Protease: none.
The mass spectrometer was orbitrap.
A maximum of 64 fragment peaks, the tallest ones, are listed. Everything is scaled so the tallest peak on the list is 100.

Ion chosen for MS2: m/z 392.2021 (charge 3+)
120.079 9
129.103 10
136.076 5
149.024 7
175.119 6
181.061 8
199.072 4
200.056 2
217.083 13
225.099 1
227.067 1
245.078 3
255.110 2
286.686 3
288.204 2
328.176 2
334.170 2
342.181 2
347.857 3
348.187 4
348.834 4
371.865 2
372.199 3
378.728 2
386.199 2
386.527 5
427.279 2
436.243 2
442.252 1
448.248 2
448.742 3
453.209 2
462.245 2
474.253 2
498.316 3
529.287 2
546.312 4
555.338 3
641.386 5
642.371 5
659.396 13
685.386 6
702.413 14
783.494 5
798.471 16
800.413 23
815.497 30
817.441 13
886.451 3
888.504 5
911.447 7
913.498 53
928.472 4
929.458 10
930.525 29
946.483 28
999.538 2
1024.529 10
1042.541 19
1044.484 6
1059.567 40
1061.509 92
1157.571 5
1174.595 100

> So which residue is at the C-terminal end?
Leucine or isoleucine, i.e. L/I.

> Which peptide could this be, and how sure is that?
  DEDRSGARRL	near certain, 99%

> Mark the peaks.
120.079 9 ?
129.103 10 ?
136.076 5 ?
149.024 7 ?
175.119 6 ?
181.061 8 ?
199.072 4 ?
200.056 2 ?
217.083 13 a2
225.099 1 ?
227.067 1 b2-H2O
245.078 3 b2
255.110 2 ?
286.686 3 y5++
288.204 2 y2
328.176 2 ?
334.170 2 ?
342.181 2 ?
347.857 3 ?
348.187 4 ?
348.834 4 ?
371.865 2 ?
372.199 3 internal RSGA
378.728 2 ?
386.199 2 p-H2O+++
386.527 5 p-NH3+++
427.279 2 y3-NH3
436.243 2 ?
442.252 1 ?
448.248 2 ?
448.742 3 ?
453.209 2 ?
462.245 2 ?
474.253 2 ?
498.316 3 y4-NH3
529.287 2 ?
546.312 4 ?
555.338 3 y5-NH3
641.386 5 y6-H2O
642.371 5 y6-NH3
659.396 13 y6
685.386 6 ?
702.413 14 ?
783.494 5 ?
798.471 16 y7-NH3
800.413 23 ?
815.497 30 y7
817.441 13 ?
886.451 3 ?
888.504 5 ?
911.447 7 ?
913.498 53 y8-NH3
928.472 4 ?
929.458 10 ?
930.525 29 y8
946.483 28 ?
999.538 2 ?
1024.529 10 ?
1042.541 19 y9-NH3
1044.484 6 ?
1059.567 40 y9
1061.509 92 ?
1157.571 5 ?
1174.595 100 p

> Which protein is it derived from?
Transcription elongation factor SPT5 (SUPT5H, O00267), residues 116 to 125.